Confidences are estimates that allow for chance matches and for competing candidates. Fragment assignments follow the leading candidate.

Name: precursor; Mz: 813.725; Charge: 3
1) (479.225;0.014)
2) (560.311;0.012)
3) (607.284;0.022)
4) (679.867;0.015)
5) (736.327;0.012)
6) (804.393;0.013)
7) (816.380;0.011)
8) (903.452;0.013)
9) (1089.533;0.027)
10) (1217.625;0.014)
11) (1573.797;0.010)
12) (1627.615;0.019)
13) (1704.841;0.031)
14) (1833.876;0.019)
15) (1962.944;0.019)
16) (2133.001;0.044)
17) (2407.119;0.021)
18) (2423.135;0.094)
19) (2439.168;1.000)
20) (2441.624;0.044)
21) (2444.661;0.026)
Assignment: unassigned
Measured neutral mass: 2438.153 Da

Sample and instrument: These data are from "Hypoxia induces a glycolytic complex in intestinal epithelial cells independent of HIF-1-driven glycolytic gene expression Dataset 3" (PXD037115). Organism: Homo sapiens. Sample conditions: strain: Caco-2; material: cells. Proteolysis was carried out with trypsin. Spectrometer: Q Exactive. Peaks come from MaxQuant's processed lists, in which most multiply charged fragments are given as 1+.